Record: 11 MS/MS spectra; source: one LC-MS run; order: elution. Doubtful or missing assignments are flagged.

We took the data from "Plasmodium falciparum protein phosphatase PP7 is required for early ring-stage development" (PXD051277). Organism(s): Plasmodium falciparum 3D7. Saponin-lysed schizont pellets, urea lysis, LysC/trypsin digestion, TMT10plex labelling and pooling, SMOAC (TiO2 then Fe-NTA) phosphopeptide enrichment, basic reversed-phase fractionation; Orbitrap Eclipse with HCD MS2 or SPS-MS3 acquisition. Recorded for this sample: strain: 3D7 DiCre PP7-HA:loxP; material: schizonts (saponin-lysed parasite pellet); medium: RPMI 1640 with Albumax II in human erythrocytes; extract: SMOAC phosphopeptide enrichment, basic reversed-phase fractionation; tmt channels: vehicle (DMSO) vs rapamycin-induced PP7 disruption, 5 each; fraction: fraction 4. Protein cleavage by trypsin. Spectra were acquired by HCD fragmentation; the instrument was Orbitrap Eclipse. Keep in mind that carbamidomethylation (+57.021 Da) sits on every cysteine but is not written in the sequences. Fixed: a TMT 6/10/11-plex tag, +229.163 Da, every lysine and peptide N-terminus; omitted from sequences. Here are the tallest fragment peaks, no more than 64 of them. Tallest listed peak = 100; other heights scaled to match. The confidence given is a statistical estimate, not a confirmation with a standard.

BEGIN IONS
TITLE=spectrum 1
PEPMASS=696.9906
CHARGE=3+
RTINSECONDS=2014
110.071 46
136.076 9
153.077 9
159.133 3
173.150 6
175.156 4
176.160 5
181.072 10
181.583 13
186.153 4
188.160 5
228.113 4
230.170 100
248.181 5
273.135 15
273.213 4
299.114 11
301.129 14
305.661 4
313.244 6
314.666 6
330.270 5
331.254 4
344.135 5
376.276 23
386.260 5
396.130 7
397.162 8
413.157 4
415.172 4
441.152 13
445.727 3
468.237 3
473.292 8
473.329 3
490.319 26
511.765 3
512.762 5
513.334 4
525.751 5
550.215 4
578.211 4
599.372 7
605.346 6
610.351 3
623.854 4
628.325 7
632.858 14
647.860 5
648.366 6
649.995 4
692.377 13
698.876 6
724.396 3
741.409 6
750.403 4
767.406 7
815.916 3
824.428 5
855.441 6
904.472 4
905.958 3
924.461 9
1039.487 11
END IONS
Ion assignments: -
Putative peptide: none found

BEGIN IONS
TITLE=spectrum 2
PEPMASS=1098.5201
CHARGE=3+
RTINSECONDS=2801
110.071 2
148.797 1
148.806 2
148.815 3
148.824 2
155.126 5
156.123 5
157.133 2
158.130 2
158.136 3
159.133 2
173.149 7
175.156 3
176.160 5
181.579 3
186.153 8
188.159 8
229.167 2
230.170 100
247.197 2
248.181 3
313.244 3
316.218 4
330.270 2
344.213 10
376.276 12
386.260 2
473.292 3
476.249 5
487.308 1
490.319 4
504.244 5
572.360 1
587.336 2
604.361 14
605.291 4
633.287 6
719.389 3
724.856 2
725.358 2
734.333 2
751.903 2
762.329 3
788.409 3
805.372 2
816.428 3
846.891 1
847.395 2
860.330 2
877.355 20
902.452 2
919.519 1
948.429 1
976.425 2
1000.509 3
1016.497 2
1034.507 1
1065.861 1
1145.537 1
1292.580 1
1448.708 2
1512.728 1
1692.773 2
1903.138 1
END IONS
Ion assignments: y(1) at 376.276, y(2) at 490.319, y(3) at 604.361, y(4) at 719.389, b(1) at 344.213, b(2) at 504.244, b(3) at 633.287, b(4) at 762.329, b(5) at 877.355, b(6) at 976.425, b(8) at 1448.708, b(8)^2 at 724.856, b(10) at 1692.773, b(10)^2 at 846.891, y(2)-NH3 at 473.292, y(3)-NH3 at 587.336, y(5)-H3PO4 at 788.409, y(6)-H3PO4 at 902.452, y(7)-H3PO4 at 1016.497, y(8)-H3PO4 at 1145.537, y(9)-H3PO4^2 at 751.903, b(5)-NH3 at 860.330, a(1) at 316.218, a(2) at 476.249, a(3) at 605.291, a(4) at 734.333, a(6) at 948.429, internal DVK at 572.360, intact tag at 230.170, b(8)^2+i at 725.358, b(10)^2+i at 847.395
Putative peptide: NCEEDVKDEDKENNS(ph)DNNK selected as M+1
Match confidence: very high, 99%
Runners-up: none
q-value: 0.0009 | Source protein: HECT-type E3 ubiquitin transferase (PF3D7_0704600, C0H4K6) | Protein positions: 199-217 | Taxon: Plasmodium falciparum | Residues whose order the peaks leave open: K7-D8, E9-D10, K11-S15

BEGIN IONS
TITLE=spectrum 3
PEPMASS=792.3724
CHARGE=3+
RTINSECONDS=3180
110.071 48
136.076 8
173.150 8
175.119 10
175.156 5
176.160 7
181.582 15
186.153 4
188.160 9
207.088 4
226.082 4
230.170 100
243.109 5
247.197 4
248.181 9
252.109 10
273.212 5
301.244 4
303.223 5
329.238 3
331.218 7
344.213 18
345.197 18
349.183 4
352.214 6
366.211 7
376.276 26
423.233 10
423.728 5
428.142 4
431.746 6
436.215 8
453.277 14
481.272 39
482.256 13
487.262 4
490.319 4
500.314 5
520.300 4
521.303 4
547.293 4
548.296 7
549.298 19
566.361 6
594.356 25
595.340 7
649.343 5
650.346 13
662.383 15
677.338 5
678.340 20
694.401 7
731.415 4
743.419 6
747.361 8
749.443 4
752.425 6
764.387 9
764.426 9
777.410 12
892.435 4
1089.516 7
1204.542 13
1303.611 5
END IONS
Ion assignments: y(1) at 175.119, y(3) at 349.183, y(4) at 436.215, y(5) at 549.298, y(6) at 662.383, y(7) at 777.410, y(8) at 892.435, b(1) at 344.213, b(2) at 481.272, b(3) at 594.356, b(4) at 731.415, b(4)^2 at 366.211, b(5)^2 at 423.233, b(6)^2 at 487.262, y(10)-H3PO4 at 1089.516, y(11)-H3PO4 at 1204.542, y(12)-H3PO4 at 1303.611, a(2) at 453.277, a(3) at 566.361, imm H at 110.071, intact tag at 230.170
Putative peptide: NHIHNQVDS(ph)QDDLLSSSR selected as M+1
Match confidence: very high, 99%
Runners-up: none
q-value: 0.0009 | Source protein: J domain-containing protein (PF3D7_1142100, Q8IHU4) | Protein positions: 2350-2367 | Taxon: Plasmodium falciparum | Residues whose order the peaks leave open: V7-Q10

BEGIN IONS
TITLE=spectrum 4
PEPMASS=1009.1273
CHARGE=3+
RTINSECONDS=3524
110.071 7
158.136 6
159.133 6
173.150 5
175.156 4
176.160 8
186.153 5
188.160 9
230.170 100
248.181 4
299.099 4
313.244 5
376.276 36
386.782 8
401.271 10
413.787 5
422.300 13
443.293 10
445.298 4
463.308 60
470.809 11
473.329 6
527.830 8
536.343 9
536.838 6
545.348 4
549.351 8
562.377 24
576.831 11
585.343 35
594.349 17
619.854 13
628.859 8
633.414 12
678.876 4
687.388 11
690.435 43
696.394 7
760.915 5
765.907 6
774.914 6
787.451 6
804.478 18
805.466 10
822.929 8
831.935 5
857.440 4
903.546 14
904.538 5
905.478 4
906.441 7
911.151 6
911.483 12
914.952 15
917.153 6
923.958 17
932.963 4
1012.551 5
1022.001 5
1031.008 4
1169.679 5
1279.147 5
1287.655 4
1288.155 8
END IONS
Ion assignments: y(1) at 376.276, y(2) at 463.308, y(3) at 562.377, y(4) at 633.414, y(5) at 690.435, y(6) at 804.478, y(7) at 903.546, b(2) at 443.293, y(2)-H2O at 445.298, y(3)-NH3 at 545.348, y(6)-NH3 at 787.451, b(5)-H3PO4^2 at 470.809, b(6)-H3PO4^2 at 527.830, b(7)-H3PO4 at 1169.679, b(7)-H3PO4^2 at 585.343, b(8)-H3PO4^2 at 628.859, intact tag at 230.170
Putative peptide: GRKAS(ph)NDSY(ph)ENS(ph)DVNGAVSK
Match confidence: moderate, 80%
Runners-up: GRKAS(ph)NDS(ph)Y(ph)ENSDVNGAVSK - very low, 5%; GRKAS(ph)NDS(ph)YENS(ph)DVNGAVSK - very low, 5%
Localization is not certain.
Source protein: DnaJ protein, putative (PF3D7_0823800, Q8IB72) | Protein positions: 2-21 | Taxon: Plasmodium falciparum

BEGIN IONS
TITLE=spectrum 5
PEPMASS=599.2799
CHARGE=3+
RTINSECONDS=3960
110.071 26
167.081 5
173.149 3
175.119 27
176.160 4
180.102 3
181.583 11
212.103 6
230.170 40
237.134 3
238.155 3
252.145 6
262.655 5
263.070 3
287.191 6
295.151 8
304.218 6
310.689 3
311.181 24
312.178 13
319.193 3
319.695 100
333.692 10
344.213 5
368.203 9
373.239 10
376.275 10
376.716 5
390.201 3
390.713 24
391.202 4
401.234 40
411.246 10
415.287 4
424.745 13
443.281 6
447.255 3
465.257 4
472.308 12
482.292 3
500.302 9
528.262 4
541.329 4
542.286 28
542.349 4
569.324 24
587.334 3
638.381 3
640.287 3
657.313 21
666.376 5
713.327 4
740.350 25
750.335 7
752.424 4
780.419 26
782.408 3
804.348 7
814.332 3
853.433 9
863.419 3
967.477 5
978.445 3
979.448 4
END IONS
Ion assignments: y(1) at 175.119, y(2) at 312.178, y(3) at 411.246, y(4) at 542.286, y(5) at 657.313, y(6) at 804.348, b(1) at 287.191, b(2) at 401.234, b(3) at 500.302, y(2)-NH3 at 295.151, y(5)-NH3 at 640.287, y(6)-CH4SO at 740.350, y(7)-CH4SO at 853.433, y(8)-CH4SO at 967.477, b(3)-H2O at 482.292, b(4)-H3PO4 at 569.324, b(5)-H3PO4 at 666.376, b(6)-H3PO4 at 780.419, a(2) at 373.239, a(3) at 472.308, internal PN at 212.103, internal VH at 237.134, internal M(ox)D at 263.070, imm H at 110.071, intact tag at 230.170
Putative peptide: GNVS(ph)PNIM(ox)DMVHR selected as M+1
Match confidence: very high, 99%
Runners-up: none
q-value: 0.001 | Source protein: AP2 domain transcription factor AP2-EXP (PF3D7_1466400, Q8IKH2) | Protein positions: 465-477 | Taxon: Plasmodium falciparum | Residues whose order the peaks leave open: S4-I7

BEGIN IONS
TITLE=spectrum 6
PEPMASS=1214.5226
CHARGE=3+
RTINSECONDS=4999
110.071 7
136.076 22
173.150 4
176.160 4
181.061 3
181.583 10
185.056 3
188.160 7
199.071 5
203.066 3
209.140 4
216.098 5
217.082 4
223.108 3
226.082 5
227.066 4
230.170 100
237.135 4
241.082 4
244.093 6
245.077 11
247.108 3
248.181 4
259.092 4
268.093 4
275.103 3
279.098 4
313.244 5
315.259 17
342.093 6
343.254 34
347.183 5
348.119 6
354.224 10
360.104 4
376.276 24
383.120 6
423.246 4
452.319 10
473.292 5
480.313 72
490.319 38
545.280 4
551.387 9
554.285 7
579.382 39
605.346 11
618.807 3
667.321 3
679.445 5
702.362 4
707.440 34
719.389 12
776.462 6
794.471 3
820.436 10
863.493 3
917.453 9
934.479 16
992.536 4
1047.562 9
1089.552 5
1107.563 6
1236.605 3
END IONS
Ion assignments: y(1) at 376.276, y(2) at 490.319, y(3) at 605.346, y(4) at 719.389, y(5) at 820.436, y(6) at 934.479, y(7) at 1047.562, b(1) at 343.254, b(2) at 480.313, b(3) at 579.382, b(4) at 707.440, b(4)^2 at 354.224, b(5) at 794.471, y(2)-NH3 at 473.292, y(4)-NH3 at 702.362, y(6)-NH3 at 917.453, b(5)-H2O at 776.462, b(6)-H3PO4 at 863.493, b(7)-H3PO4 at 992.536, b(8)-H3PO4 at 1107.563, b(8)-H3PO4^2 at 554.285, b(9)-H3PO4 at 1236.605, b(9)-H3PO4^2 at 618.807, a(1) at 315.259, a(2) at 452.319, a(3) at 551.387, a(4) at 679.445, internal DS-H2O at 185.056, internal DS at 203.066, internal HV-CO at 209.140, internal QS at 216.098, internal ED-CO at 217.082, internal EN-H2O at 226.082, internal ED-H2O at 227.066, internal HV at 237.135, internal EE-H2O at 241.082, internal EN at 244.093, internal ED at 245.077, internal EE at 259.092, internal YD at 279.098, internal EDD-H2O at 342.093, internal EDD at 360.104, imm H at 110.071, imm Y at 136.076, intact tag at 230.170
Putative peptide: IHVQSS(ph)EDENEDDEEYDSYINTNDNK selected as M+1
Match confidence: high, 85%
Runners-up: IHVQS(ph)SEDENEDDEEYDSYINTNDNK selected as M+1 - very low, 10%
Localization is not certain.
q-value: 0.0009 | Source protein: Uncharacterized protein (PF3D7_0609700, C6KSU4) | Protein positions: 209-234 | Taxon: Plasmodium falciparum | Residues whose order the peaks leave open: S6-Y19

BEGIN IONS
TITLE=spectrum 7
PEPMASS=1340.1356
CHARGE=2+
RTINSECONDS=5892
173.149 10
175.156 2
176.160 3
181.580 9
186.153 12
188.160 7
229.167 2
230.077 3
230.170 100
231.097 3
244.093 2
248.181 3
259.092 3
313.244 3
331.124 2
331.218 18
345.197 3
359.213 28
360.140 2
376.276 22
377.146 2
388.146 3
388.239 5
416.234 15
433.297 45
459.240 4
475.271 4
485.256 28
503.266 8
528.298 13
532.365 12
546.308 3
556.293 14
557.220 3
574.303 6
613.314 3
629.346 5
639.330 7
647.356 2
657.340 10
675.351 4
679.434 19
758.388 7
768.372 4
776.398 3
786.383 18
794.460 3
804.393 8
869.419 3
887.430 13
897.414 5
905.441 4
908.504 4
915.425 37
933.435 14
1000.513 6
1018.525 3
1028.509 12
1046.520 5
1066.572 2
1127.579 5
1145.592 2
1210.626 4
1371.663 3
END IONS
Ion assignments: y(1) at 376.276, y(2) at 433.297, y(3) at 532.365, y(4) at 679.434, y(5) at 794.460, y(6) at 908.504, y(8) at 1066.572, b(1) at 359.213, b(2) at 416.234, b(3) at 503.266, b(4) at 574.303, b(5) at 675.351, b(6) at 804.393, b(7) at 933.435, b(8) at 1046.520, b(9) at 1145.592, b(3)-H2O at 485.256, b(4)-H2O at 556.293, b(5)-H2O at 657.340, b(6)-H2O at 786.383, b(7)-H2O at 915.425, b(8)-H2O at 1028.509, b(9)-H2O at 1127.579, a(1) at 331.218, a(2) at 388.239, a(3) at 475.271, a(4) at 546.308, a(5) at 647.356, a(6) at 776.398, a(7) at 905.441, a(8) at 1018.525, internal ND at 230.077, internal TE at 231.097, internal QD at 244.093, internal EE at 259.092, internal TND at 331.124, internal TEE at 360.140, internal NDF at 377.146, internal GTND at 388.146, intact tag at 230.170
Putative peptide: EGSATEEIVQDGS(ph)GTNDFVGK selected as M+1
Match confidence: low, 50%
Runners-up: EGSATEEIVQDGSGT(ph)NDFVGK selected as M+1 - low, 45%
Localization is not certain.
Source protein: Antigen 332, DBL-like protein (PF3D7_1149000, Q8IHN4) | Protein positions: 3064-3084 | Taxon: Plasmodium falciparum

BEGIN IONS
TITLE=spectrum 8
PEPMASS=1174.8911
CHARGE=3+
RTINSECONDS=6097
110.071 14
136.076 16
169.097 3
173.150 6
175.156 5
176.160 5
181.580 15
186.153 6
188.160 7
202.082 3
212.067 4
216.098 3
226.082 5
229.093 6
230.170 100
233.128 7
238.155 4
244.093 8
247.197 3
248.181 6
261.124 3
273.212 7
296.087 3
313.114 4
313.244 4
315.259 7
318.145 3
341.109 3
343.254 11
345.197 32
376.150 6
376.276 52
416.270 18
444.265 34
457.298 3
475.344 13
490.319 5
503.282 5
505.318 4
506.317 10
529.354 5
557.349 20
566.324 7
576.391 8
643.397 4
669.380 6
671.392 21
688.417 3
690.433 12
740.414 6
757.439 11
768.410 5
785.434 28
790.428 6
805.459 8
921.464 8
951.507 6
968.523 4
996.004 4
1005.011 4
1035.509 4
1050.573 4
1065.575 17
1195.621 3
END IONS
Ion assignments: y(1) at 376.276, y(2) at 475.344, y(3) at 576.391, y(4) at 690.433, y(5) at 805.459, y(6) at 968.523, y(7) at 1065.575, b(1) at 345.197, b(2) at 444.265, b(3) at 557.349, b(4) at 671.392, b(5) at 785.434, b(7)-H3PO4 at 951.507, b(8)-H3PO4 at 1050.573, a(2) at 416.270, a(3) at 529.354, a(4) at 643.397, a(5) at 757.439, internal SN at 202.082, internal NT at 216.098, internal EN-H2O at 226.082, internal NN at 229.093, internal PY-CO at 233.128, internal EN at 244.093, internal PY at 261.124, internal PYD at 376.150, imm Y at 136.076, intact tag at 230.170
Putative peptide: DVINNPS(ph)VENYTSNENNIEPYDNTVK selected as M+2
Match confidence: low, 55%
Runners-up: DVINNPSVENYTS(ph)NENNIEPYDNTVK selected as M+2 - very low, 10%; DVINNPSVENYT(ph)SNENNIEPYDNTVK selected as M+2 - very low, 10%; DVINNPSVENY(ph)TSNENNIEPYDNTVK selected as M+2 - very low, 10%
Localization is not certain.
Source protein: Uncharacterized protein (PF3D7_1224700, Q8I5H0) | Protein positions: 540-565 | Taxon: Plasmodium falciparum

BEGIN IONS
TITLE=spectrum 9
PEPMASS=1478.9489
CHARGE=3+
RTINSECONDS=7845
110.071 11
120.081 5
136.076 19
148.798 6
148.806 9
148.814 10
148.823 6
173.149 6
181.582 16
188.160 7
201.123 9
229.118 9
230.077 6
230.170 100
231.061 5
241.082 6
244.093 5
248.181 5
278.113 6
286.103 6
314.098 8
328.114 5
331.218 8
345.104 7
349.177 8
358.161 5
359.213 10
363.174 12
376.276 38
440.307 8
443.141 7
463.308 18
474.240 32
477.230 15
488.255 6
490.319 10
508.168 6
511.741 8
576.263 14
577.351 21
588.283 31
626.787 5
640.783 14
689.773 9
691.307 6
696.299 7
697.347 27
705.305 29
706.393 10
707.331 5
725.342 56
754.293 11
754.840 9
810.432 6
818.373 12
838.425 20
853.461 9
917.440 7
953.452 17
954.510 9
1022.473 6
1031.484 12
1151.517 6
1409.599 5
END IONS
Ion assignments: y(1) at 376.276, y(2) at 463.308, y(3) at 577.351, y(4) at 706.393, y(5) at 853.461, y(6) at 954.510, b(1) at 359.213, b(2) at 474.240, b(3) at 588.283, b(4) at 725.342, b(4)^2 at 363.174, b(5) at 838.425, b(6) at 953.452, b(6)^2 at 477.230, b(9)^2 at 689.773, b(10)^2 at 754.293, b(4)-H2O at 707.331, b(7)-H3PO4 at 1022.473, b(7)-H3PO4^2 at 511.741, b(8)-H3PO4 at 1151.517, b(8)-H3PO4^2 at 576.263, b(9)-H3PO4^2 at 640.783, b(10)-H3PO4 at 1409.599, b(10)-H3PO4^2 at 705.305, b(11)-H3PO4^2 at 754.840, a(1) at 331.218, a(4) at 697.347, a(5) at 810.432, internal ID-CO at 201.123, internal ID at 229.118, internal DN at 230.077, internal DD at 231.061, internal DQ at 244.093, internal YN at 278.113, internal NDD at 345.104, internal EEV at 358.161, internal YNDD at 508.168, imm H at 110.071, imm F at 120.081, imm Y at 136.076, intact tag at 230.170
Putative peptide: EDNHIDS(ph)EEEVLYNDDIDLEEDQES(ph)DTFENSK selected as M+1
Match confidence: high, 85%
Runners-up: EDNHIDS(ph)EEEVLY(ph)NDDIDLEEDQESDTFENSK selected as M+1 - very low, 10%
Localization is not certain.
Source protein: Small subunit rRNA processing factor, putative (PF3D7_1207100, Q8I5X4) | Protein positions: 114-145 | Taxon: Plasmodium falciparum | Residues whose order the peaks leave open: S7-E9, V11-D26

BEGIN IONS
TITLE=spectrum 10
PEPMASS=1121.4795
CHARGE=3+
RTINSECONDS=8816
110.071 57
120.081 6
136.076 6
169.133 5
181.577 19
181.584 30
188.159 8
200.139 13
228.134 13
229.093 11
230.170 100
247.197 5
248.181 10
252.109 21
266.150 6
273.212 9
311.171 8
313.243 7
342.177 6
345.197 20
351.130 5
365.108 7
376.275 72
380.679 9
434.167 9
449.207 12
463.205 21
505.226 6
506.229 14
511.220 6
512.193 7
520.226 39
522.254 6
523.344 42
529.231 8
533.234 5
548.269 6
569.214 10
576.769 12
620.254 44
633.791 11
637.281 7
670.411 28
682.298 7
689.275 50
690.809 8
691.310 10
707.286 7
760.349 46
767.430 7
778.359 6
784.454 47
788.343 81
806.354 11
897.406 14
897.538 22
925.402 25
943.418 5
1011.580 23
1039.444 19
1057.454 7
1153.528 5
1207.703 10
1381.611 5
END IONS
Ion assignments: y(1) at 376.275, y(2) at 523.344, y(3) at 670.411, y(4) at 784.454, y(5) at 897.538, y(6) at 1011.580, y(8) at 1207.703, b(1) at 345.197, b(2) at 505.226, b(3) at 620.254, b(6)^2 at 512.193, b(7)^2 at 569.214, y(4)-NH3 at 767.430, b(4)-H3PO4 at 689.275, b(5)-H3PO4 at 788.343, b(6)-H3PO4 at 925.402, b(6)-H3PO4^2 at 463.205, b(7)-H3PO4 at 1039.444, b(7)-H3PO4^2 at 520.226, b(8)-H3PO4^2 at 576.769, b(9)-H3PO4^2 at 633.791, b(10)-H3PO4^2 at 690.809, internal NI-CO at 200.139, internal NI at 228.134, internal NN at 229.093, internal HN at 252.109, internal PVN at 311.171, internal NIN at 342.177, imm H at 110.071, imm F at 120.081, intact tag at 230.170, b(10)-H3PO4^2+i at 691.310
Putative peptide: DCDS(ph)VHNINNVES(ph)DS(ph)PVNINFFK
Match confidence: moderate, 80%
Runners-up: none

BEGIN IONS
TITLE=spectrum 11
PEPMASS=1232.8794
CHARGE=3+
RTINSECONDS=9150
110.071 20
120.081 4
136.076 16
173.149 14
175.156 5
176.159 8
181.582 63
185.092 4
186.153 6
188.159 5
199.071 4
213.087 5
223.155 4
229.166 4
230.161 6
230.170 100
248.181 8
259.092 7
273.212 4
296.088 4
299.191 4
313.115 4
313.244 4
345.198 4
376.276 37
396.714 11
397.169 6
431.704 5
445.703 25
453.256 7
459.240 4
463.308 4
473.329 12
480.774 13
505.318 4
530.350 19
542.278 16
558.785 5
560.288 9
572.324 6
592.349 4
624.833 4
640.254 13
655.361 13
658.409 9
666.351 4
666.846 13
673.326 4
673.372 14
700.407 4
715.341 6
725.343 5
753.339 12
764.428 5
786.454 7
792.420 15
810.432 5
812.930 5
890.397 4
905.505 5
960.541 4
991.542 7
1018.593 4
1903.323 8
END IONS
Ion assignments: y(1) at 376.276, y(2) at 473.329, y(3) at 530.350, y(4) at 658.409, y(7) at 991.542, b(1) at 397.169, b(3) at 640.254, b(4) at 753.339, b(5) at 890.397, b(5)^2 at 445.703, b(7)^2 at 558.785, b(9)^2 at 673.326, b(3)-H3PO4 at 542.278, b(4)-H3PO4 at 655.361, b(5)-H3PO4 at 792.420, b(5)-H3PO4^2 at 396.714, b(6)-H3PO4 at 905.505, b(6)-H3PO4^2 at 453.256, b(7)-H3PO4 at 1018.593, b(12)-H3PO4^2 at 812.930, a(4) at 725.343, internal EE at 259.092, imm H at 110.071, imm F at 120.081, imm Y at 136.076, intact tag at 230.170
Putative peptide: S(ph)QDIHILNDTYLY(ph)VTS(ph)DEEGFEQGPK
Match confidence: very low, 35%
Runners-up: S(ph)QDIHILNDTYLY(ph)VT(ph)SDEEGFEQGPK - very low, 20%; S(ph)QDIHILNDTYLYVT(ph)S(ph)DEEGFEQGPK - very low, 20%; S(ph)QDIHILNDTY(ph)LY(ph)VTSDEEGFEQGPK - very low, 5%
Localization is not certain.
Source protein: Protein phosphatase PPM11, putative (PF3D7_1208900, Q8I5V9) | Protein positions: 619-644 | Taxon: Plasmodium falciparum